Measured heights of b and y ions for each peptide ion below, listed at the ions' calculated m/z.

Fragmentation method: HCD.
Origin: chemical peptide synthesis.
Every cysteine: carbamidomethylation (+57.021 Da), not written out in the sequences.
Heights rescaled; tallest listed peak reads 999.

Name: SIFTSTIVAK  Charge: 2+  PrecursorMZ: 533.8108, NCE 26
```
m=147.113 h=20 (y1)
m=201.123 h=360 (b2)
m=218.150 h=40 (y2)
m=317.218 h=40 (y3)
m=348.192 h=50 (b3)
m=430.302 h=20 (y4)
m=433.753 h=110 (y8++)
m=449.239 h=20 (b4)
m=531.350 h=60 (y5)
m=618.382 h=220 (y6)
m=719.430 h=270 (y7)
m=866.498 h=999 (y8)
```

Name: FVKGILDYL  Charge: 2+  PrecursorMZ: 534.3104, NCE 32
```
m=132.102 h=759 (y1)
m=247.144 h=130 (b2)
m=295.165 h=509 (y2)
m=375.239 h=60 (b3)
m=387.231 h=140 (b7++)
m=432.261 h=220 (b4)
m=545.345 h=340 (b5)
m=658.429 h=180 (b6)
m=773.456 h=999 (b7)
m=821.477 h=280 (y7)
m=920.545 h=40 (y8)
m=936.519 h=200 (b8)
```

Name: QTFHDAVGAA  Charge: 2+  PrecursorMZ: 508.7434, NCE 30
```
m=161.092 h=769 (y2)
m=218.114 h=551 (y3)
m=315.138 h=92 (b5++)
m=350.656 h=471 (b6++)
m=377.182 h=333 (b3)
m=400.190 h=115 (b7++)
m=428.701 h=413 (b8++)
m=514.241 h=126 (b4)
m=629.268 h=276 (b5)
m=640.305 h=103 (y7)
m=700.305 h=758 (b6)
m=799.373 h=471 (b7)
m=856.395 h=999 (b8)
m=927.432 h=241 (b9)
```

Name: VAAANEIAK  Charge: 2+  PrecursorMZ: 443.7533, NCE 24
```
m=147.113 h=20 (y1)
m=171.113 h=390 (b2)
m=218.150 h=20 (y2)
m=242.150 h=60 (b3)
m=331.234 h=20 (y3)
m=358.701 h=40 (y7++)
m=394.219 h=40 (y8++)
m=460.277 h=10 (y4)
m=574.320 h=90 (y5)
m=645.357 h=190 (y6)
m=716.394 h=999 (y7)
m=787.431 h=460 (y8)
```

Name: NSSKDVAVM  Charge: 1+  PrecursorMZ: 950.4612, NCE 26
```
m=202.082 h=40 (b2)
m=289.114 h=40 (b3)
m=417.209 h=50 (b4)
m=532.236 h=210 (b5)
m=631.305 h=569 (b6)
m=662.354 h=40 (y6)
m=702.342 h=599 (b7)
m=749.386 h=60 (y7)
m=801.410 h=999 (b8)
```

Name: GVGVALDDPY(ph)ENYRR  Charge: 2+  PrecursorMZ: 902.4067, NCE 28
```
m=175.119 h=60 (y1)
m=214.119 h=40 (b3)
m=313.187 h=50 (b4)
m=384.224 h=130 (b5)
m=539.229 h=609 (y7++)
m=596.743 h=360 (y8++)
m=612.335 h=40 (b7)
m=654.256 h=50 (y9++)
m=710.798 h=50 (y10++)
m=727.362 h=260 (b8)
m=746.317 h=160 (y11++)
m=795.851 h=40 (y12++)
m=824.362 h=240 (y13++)
m=1077.451 h=999 (y7)
m=1192.478 h=160 (y8)
m=1307.505 h=40 (y9)
```

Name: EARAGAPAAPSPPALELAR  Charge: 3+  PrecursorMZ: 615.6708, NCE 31
```
m=175.119 h=20 (y1)
m=327.172 h=70 (b7++)
m=359.240 h=20 (y3)
m=362.690 h=80 (b8++)
m=385.232 h=120 (y7++)
m=398.209 h=80 (b9++)
m=433.758 h=999 (y8++)
m=446.735 h=20 (b10++)
m=477.274 h=20 (y9++)
m=488.283 h=30 (y4)
m=525.801 h=80 (y10++)
m=556.284 h=80 (b6)
m=561.319 h=10 (y11++)
m=601.367 h=30 (y5)
m=672.404 h=40 (y6)
m=724.374 h=220 (b8)
m=769.457 h=310 (y7)
m=795.411 h=609 (b9)
m=866.509 h=300 (y8)
m=953.541 h=110 (y9)
m=979.496 h=130 (b11)
m=1050.594 h=190 (y10)
```

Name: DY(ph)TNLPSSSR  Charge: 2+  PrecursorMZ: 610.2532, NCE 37
```
m=175.119 h=50 (y1)
m=262.151 h=30 (y2)
m=349.183 h=30 (y3)
m=359.064 h=270 (b2)
m=436.215 h=70 (y4)
m=460.112 h=90 (b3)
m=533.268 h=999 (y5)
m=574.154 h=40 (b4)
m=646.352 h=150 (y6)
m=687.239 h=40 (b5)
m=760.395 h=150 (y7)
m=861.442 h=170 (y8)
```

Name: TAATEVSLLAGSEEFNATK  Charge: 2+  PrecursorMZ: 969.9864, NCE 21
```
m=147.113 h=40 (y1)
m=173.092 h=20 (b2)
m=244.129 h=20 (b3)
m=248.160 h=90 (y2)
m=319.198 h=70 (y3)
m=345.177 h=40 (b4)
m=433.241 h=110 (y4)
m=474.219 h=90 (b5)
m=573.288 h=170 (b6)
m=580.309 h=80 (y5)
m=660.320 h=70 (b7)
m=709.352 h=70 (y6)
m=773.404 h=150 (b8)
m=838.394 h=100 (y7)
m=848.425 h=20 (y16++)
m=883.944 h=10 (y17++)
m=886.488 h=260 (b9)
m=925.426 h=200 (y8)
m=957.525 h=260 (b10)
m=982.448 h=999 (y9)
m=1014.547 h=60 (b11)
m=1053.485 h=709 (y10)
m=1101.579 h=30 (b12)
m=1166.569 h=420 (y11)
m=1279.653 h=120 (y12)
m=1359.664 h=20 (b14)
m=1366.685 h=290 (y13)
m=1465.753 h=90 (y14)
m=1506.732 h=20 (b15)
m=1594.796 h=30 (y15)
m=1620.775 h=10 (b16)
m=1691.812 h=30 (b17)
m=1695.844 h=10 (y16)
```

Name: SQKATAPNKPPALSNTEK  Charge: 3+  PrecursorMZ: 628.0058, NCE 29
```
m=147.113 h=60 (y1)
m=216.098 h=200 (b2)
m=276.155 h=10 (y2)
m=344.193 h=30 (b3)
m=415.230 h=110 (b4)
m=430.230 h=80 (y8++)
m=463.756 h=10 (b9++)
m=478.756 h=999 (y9++)
m=512.283 h=90 (b10++)
m=516.278 h=50 (b5)
m=542.803 h=40 (y10++)
m=578.278 h=30 (y5)
m=587.315 h=210 (b6)
m=596.328 h=10 (b12++)
m=648.351 h=150 (y12++)
m=683.870 h=70 (y13++)
m=684.367 h=60 (b7)
m=691.362 h=40 (y6)
m=734.394 h=120 (y14++)
m=762.399 h=60 (y7)
m=769.912 h=280 (y15++)
m=798.410 h=70 (b8)
m=833.960 h=240 (y16++)
m=859.452 h=320 (y8)
m=926.505 h=160 (b9)
m=956.505 h=539 (y9)
```

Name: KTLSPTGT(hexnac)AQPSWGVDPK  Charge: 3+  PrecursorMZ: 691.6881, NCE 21
```
m=244.166 h=260 (y2)
m=359.193 h=50 (y3)
m=430.266 h=20 (b4)
m=443.227 h=519 (y8++)
m=507.256 h=80 (y9++)
m=515.282 h=70 (y5)
m=530.780 h=30 (b9++)
m=542.775 h=20 (y10++)
m=594.809 h=70 (b10++)
m=701.362 h=60 (y6)
m=788.394 h=50 (y7)
m=885.446 h=999 (y8)
m=915.449 h=30 (b16++)
m=989.515 h=30 (b8)
m=1013.505 h=90 (y9)
m=1060.552 h=80 (b9)
m=1084.542 h=20 (y10)
m=1188.611 h=150 (b10)
```